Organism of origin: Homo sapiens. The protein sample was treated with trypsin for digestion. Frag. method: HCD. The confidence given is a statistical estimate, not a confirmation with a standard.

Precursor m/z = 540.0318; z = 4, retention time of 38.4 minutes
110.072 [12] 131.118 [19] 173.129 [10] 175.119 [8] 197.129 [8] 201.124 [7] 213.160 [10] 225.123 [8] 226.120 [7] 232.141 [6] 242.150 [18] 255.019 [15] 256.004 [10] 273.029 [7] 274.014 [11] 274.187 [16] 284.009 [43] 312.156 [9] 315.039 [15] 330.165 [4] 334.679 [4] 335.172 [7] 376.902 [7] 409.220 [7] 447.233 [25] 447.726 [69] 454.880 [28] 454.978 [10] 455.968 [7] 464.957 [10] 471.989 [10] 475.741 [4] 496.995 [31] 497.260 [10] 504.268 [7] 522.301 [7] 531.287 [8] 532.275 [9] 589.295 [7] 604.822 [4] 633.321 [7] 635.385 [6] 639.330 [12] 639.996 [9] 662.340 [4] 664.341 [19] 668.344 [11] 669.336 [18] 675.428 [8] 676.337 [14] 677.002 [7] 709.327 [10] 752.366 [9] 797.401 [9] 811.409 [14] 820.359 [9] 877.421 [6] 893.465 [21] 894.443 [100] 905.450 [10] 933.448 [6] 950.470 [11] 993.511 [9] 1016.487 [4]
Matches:
1. LQNAHTGLDLTVPQ[Deamidated]HQEVR (prob. 0.55)
2. LQNAHTGLDLTVPQHQ[Deamidated]EVR (prob. 0.45)
The fragments leave the site open.
Taxon: Homo sapiens
Precursor neutral mass: 2156.098 Da
Interpreted peaks for the first candidate:
110.072 [12](imm H) 131.118 [19](n/a) 173.129 [10](n/a) 175.119 [8](y1) 197.129 [8](n/a) 201.124 [7](n/a) 213.160 [10](n/a) 225.123 [8](b2-NH3) 226.120 [7](n/a) 232.141 [6](n/a) 242.150 [18](b2) 255.019 [15](n/a) 256.004 [10](n/a) 273.029 [7](n/a) 274.014 [11](n/a) 274.187 [16](y2) 284.009 [43](n/a) 312.156 [9](internal-DLT-H2O) 315.039 [15](n/a) 330.165 [4](internal-DLT) 334.679 [4](y5 2+) 335.172 [7](n/a) 376.902 [7](n/a) 409.220 [7](b4-H2O) 447.233 [25](n/a) 447.726 [69](y7 2+) 454.880 [28](n/a) 454.978 [10](n/a) 455.968 [7](n/a) 464.957 [10](n/a) 471.989 [10](n/a) 475.741 [4](b9 2+) 496.995 [31](n/a) 497.260 [10](y8 2+) 504.268 [7](n/a) 522.301 [7](n/a) 531.287 [8](y4) 532.275 [9](b10 2+) 589.295 [7](n/a) 604.822 [4](n/a) 633.321 [7](n/a) 635.385 [6](n/a) 639.330 [12](y17 3+) 639.996 [9](n/a) 662.340 [4](n/a) 664.341 [19](n/a) 668.344 [11](y5) 669.336 [18](n/a) 675.428 [8](n/a) 676.337 [14](n/a) 677.002 [7](n/a) 709.327 [10](n/a) 752.366 [9](n/a) 797.401 [9](y6) 811.409 [14](n/a) 820.359 [9](n/a) 877.421 [6](y7-NH3) 893.465 [21](n/a) 894.443 [100](y7) 905.450 [10](n/a) 933.448 [6](b9-NH3) 950.470 [11](b9) 993.511 [9](y8) 1016.487 [4](n/a)